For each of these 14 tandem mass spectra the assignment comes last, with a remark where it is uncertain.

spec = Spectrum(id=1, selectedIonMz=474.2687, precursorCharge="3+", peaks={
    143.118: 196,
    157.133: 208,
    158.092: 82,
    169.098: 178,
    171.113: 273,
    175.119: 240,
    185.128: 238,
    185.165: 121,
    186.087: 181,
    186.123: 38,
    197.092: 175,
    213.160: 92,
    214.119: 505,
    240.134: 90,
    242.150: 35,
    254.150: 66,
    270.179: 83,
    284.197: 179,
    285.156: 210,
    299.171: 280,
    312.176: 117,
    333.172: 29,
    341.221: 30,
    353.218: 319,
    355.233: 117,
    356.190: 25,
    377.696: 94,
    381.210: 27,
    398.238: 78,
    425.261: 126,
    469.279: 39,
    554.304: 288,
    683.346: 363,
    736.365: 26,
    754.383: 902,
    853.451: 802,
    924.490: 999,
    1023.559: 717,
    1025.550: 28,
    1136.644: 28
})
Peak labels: 143.118 is int. VA-CO, 157.133 is int. AI-CO, 158.092 is y1-NH3, 171.113 is int. VA, 175.119 is y1, 185.128 is int. AI, 185.165 is int. IV-CO, 186.087 is int. NA, 186.123 is a2, 197.092 is b2-NH3, 213.160 is int. IV, 214.119 is b2, 242.150 is int. AVA, 270.179 is int. VAV, 284.197 is int. AIV, 285.156 is b3, 299.171 is int. NAI, 312.176 is y2, 333.172 is y5-H2O 2+, 341.221 is int. VAVA, 355.233 is int. AIVA, 377.696 is y6 2+, 381.210 is b4-NH3, 398.238 is b4, 425.261 is y3, 554.304 is y4, 683.346 is y5, 754.383 is y6, 853.451 is y7, 924.490 is y8, 1023.559 is y9, 1136.644 is y10
Peptide call: VNAIVAVAEELHR, 0.99
Mods: none; Calculated mass: 1419.7834 Da

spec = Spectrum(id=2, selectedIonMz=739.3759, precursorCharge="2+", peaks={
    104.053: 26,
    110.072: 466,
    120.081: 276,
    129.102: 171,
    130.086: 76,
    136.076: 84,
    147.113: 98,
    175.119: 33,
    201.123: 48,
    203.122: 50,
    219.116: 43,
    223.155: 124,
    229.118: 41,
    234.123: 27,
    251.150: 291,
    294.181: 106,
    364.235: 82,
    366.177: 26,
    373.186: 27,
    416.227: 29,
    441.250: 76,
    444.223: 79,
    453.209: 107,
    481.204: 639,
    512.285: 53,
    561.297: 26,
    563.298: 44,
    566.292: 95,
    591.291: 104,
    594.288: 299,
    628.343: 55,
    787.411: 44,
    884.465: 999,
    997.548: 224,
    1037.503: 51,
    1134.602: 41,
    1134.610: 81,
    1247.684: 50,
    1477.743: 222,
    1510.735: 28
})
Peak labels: 110.072 is imm H, 120.081 is imm F, 129.102 is y1-H2O, 130.086 is y1-NH3, 147.113 is y1, 201.123 is int. DI-CO, 223.155 is int. IH-CO, 229.118 is int. DI, 251.150 is int. IH, 294.181 is y2, 364.235 is int. IHL, 366.177 is int. DIH, 373.186 is int. PGFA, 441.250 is y3, 444.223 is int. PGFAA, 453.209 is a4, 481.204 is b4, 512.285 is y4, 566.292 is y5-NH3, 591.291 is int. PGFAAF, 594.288 is b5, 787.411 is y7, 884.465 is y8, 997.548 is y9, 1037.503 is b10, 1134.610 is y10, 1247.684 is y11, 1477.743 is precursor
Peptide call: DDIHLPGFAAFFK, 0.99
Mods: none; Calculated mass: 1476.7402 Da

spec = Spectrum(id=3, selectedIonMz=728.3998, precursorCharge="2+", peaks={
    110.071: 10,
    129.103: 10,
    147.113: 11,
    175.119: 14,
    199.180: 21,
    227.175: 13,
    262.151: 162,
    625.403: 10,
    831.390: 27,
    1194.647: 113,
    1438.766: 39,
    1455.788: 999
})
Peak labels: 175.119 is y1, 199.180 is a2, 227.175 is b2, 262.151 is y2, 625.403 is b5, 831.390 is y8, 1194.647 is b11, 1455.788 is precursor
Peptide call: LILREPVGSNDSR, 0.90
Mods: none; Calculated mass: 1454.7841 Da

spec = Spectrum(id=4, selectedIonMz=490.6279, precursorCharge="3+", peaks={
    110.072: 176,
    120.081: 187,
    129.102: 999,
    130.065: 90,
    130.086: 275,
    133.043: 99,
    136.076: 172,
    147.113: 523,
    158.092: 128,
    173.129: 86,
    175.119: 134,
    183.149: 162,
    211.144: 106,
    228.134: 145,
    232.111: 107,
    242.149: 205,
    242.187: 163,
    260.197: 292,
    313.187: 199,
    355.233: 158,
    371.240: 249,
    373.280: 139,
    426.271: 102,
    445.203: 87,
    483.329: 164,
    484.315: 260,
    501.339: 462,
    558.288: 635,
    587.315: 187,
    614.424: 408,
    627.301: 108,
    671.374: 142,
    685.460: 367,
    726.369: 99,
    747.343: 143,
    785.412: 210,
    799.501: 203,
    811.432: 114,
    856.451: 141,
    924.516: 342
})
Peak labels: 129.102 is y1-H2O, 130.086 is y1-NH3, 147.113 is y1, 228.134 is int. LN, 242.149 is int. IQ, 242.187 is b2, 260.197 is y2, 313.187 is int. AIQ, 355.233 is int. IQI, 373.280 is y3, 426.271 is int. AIQI, 483.329 is y4-H2O, 484.315 is y4-NH3, 501.339 is y4, 558.288 is b6, 614.424 is y5, 671.374 is b7, 685.460 is y6, 785.412 is b8, 799.501 is y7, 856.451 is b9
Peptide call: LKGSGDLNAIQIIK, 0.99
Mods: none; Calculated mass: 1468.8613 Da

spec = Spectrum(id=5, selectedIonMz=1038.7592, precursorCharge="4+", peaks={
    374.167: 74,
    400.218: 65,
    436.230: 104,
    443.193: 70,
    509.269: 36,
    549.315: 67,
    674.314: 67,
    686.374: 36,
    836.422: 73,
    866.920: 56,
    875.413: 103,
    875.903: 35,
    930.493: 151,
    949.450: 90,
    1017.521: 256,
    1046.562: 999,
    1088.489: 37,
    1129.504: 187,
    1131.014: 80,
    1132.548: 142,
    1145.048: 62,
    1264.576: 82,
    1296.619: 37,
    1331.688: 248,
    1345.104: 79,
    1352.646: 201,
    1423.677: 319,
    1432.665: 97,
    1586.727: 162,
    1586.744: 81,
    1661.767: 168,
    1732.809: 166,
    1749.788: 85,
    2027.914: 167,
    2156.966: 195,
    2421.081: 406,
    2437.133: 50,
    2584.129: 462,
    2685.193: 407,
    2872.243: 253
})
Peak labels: 836.422 is y7, 866.920 is b16 2+, 1046.562 is y9, 1088.489 is b20-NH3 2+, 1145.048 is b21-NH3 2+, 1264.576 is b10, 1331.688 is y12, 1352.646 is b25-H2O 2+, 1432.665 is b12, 1661.767 is b15, 1732.809 is b16, 2437.133 is b22
Peptide call: WESSMLRPYNPATGAAPFESLMVADVGDIPINNFNISK, 0.60

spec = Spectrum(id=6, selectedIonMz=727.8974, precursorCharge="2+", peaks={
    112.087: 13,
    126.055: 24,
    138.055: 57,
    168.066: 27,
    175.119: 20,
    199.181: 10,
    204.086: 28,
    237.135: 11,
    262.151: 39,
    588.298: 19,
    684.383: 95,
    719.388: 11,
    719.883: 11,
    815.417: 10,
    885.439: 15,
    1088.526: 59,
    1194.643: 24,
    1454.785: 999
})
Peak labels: 112.087 is imm R-NH3, 175.119 is y1, 199.181 is a2, 588.298 is y5, 719.388 is precursor-NH3 2+, 815.417 is y7, 1454.785 is precursor
Peptide call: LLRQENLPANMR, 0.90
Mods: none; Calculated mass: 1453.7824 Da

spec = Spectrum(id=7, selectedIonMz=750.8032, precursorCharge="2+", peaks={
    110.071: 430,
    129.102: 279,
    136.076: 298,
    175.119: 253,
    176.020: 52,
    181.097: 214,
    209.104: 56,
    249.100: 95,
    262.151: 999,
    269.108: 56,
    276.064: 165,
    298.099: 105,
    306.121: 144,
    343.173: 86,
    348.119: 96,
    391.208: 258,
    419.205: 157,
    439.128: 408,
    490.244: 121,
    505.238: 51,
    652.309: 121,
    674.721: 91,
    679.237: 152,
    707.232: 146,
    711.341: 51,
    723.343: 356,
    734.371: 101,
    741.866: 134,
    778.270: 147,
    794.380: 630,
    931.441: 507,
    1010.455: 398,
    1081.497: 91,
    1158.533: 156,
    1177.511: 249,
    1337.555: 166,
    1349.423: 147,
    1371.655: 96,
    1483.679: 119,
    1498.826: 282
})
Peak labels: 110.071 is imm H, 136.076 is imm Y, 175.119 is y1, 209.104 is int. HA, 262.151 is y2, 269.108 is int. MH, 276.064 is int. C(cam)D, 439.128 is b3, 505.238 is y4, 652.309 is y5, 679.237 is a5, 707.232 is b5, 723.343 is y6, 778.270 is b6, 794.380 is y7, 931.441 is y8, 1177.511 is y10, 1337.555 is y11
Peptide call: YC(cam)DMHAAFQDSR, 0.99
Mods: carbamidomethylation on C2; Calculated mass: 1499.5922 Da

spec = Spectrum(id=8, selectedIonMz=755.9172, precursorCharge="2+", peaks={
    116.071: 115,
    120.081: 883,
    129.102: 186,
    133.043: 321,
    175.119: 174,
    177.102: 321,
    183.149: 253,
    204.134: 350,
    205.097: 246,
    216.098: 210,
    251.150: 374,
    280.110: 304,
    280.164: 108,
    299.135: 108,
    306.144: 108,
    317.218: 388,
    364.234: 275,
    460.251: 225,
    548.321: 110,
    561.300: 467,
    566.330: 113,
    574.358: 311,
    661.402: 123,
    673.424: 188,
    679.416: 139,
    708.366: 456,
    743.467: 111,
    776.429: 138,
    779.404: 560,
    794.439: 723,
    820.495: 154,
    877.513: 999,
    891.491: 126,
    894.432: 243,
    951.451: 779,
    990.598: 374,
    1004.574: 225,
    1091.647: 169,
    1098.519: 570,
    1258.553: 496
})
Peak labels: 120.081 is imm F, 129.102 is y1-H2O, 177.102 is a2, 204.134 is y2, 205.097 is b2, 306.144 is b3, 317.218 is y3, 574.358 is y6, 673.424 is y7, 820.495 is y8, 877.513 is y9, 990.598 is y10, 1091.647 is y11
Peptide call: GFTNTLGFVSGIIGK, 0.99
Mods: none; Calculated mass: 1509.8191 Da

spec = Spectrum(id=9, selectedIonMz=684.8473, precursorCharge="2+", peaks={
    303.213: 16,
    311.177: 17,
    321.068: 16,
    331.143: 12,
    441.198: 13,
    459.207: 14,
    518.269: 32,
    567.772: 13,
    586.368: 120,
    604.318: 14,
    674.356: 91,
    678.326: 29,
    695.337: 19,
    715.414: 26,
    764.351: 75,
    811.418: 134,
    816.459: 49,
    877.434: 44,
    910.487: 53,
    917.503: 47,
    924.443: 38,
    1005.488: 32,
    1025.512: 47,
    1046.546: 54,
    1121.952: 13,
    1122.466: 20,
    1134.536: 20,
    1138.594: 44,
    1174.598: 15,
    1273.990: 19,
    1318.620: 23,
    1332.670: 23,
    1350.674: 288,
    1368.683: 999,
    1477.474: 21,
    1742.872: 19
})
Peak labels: 441.198 is b4-H2O, 459.207 is b4, 518.269 is y6, 674.356 is y8, 695.337 is b6, 811.418 is y9, 910.487 is y10, 1025.512 is y11, 1138.594 is y12, 1368.683 is precursor
Peptide call: ETIDVHGVGAGGTR, 0.90
Mods: none; Calculated mass: 1367.6793 Da

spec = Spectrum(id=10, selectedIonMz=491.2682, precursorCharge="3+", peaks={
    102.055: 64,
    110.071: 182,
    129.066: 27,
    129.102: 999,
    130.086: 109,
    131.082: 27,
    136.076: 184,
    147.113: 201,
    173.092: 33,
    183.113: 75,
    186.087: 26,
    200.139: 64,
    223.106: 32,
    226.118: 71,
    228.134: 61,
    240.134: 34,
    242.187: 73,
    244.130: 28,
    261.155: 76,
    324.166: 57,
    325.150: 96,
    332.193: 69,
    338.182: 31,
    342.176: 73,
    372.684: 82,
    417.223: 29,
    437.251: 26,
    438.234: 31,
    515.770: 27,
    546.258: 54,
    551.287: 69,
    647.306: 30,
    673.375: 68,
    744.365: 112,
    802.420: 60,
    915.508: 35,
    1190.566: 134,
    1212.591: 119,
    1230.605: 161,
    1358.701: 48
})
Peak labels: 102.055 is imm E, 242.187 is b2, 372.684 is y6 2+, 417.223 is y3, 546.258 is y4, 647.306 is y5, 744.365 is y6, 1212.591 is y11-H2O, 1230.605 is y11
Peptide call: KITIGQSPTEQNR, 0.90
Mods: none; Calculated mass: 1470.7791 Da

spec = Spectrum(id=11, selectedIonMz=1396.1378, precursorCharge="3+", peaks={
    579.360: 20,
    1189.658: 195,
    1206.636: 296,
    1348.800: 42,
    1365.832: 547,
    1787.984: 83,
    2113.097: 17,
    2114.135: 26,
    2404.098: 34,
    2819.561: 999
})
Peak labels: no ion series assigned
Peptide call: no confident match

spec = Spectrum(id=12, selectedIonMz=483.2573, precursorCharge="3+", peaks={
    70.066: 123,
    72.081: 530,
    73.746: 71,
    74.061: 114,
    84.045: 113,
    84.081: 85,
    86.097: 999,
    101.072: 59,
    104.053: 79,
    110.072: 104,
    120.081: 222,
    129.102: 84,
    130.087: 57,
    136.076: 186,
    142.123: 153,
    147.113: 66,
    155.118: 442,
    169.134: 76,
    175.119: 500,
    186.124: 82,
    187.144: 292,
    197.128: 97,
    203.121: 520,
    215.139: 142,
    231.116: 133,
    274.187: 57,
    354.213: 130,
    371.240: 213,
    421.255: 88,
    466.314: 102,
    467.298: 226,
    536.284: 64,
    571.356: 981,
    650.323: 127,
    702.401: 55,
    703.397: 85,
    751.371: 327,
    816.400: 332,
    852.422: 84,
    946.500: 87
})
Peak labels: no ion series assigned
Peptide call: none found

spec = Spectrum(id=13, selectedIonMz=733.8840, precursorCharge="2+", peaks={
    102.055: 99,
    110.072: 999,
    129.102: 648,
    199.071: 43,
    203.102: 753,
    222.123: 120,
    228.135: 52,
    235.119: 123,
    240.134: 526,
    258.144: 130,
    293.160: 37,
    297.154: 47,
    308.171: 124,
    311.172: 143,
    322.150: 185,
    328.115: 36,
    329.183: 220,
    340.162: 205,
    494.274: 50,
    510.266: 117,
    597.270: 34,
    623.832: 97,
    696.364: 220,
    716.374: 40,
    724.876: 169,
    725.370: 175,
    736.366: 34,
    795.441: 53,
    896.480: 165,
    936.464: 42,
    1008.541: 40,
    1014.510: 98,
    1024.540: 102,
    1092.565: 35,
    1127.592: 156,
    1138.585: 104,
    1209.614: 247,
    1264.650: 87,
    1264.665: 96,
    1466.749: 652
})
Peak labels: no ion series assigned
Peptide call: unassigned

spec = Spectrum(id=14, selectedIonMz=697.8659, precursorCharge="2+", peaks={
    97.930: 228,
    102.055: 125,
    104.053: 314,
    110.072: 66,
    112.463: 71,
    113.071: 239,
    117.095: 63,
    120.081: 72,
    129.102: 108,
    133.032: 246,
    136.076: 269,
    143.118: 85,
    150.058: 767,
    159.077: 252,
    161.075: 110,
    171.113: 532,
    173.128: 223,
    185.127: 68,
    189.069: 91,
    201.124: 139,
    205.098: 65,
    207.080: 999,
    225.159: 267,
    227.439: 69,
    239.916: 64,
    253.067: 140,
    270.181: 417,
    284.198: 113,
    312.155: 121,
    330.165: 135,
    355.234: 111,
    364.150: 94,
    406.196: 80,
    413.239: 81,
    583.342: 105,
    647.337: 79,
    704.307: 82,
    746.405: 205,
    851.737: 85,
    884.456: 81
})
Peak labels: no ion series assigned
Peptide call: unassigned

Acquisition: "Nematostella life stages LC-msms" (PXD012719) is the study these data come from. This one is from Nematostella vectensis. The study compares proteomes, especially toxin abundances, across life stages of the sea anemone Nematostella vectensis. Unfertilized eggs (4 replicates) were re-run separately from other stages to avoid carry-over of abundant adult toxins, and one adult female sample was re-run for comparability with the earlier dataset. The peptides result from digestion with trypsin. Run on Q Exactive. The peak lists were processed by MaxQuant, which moves fragments of known charge to their 1+ m/z.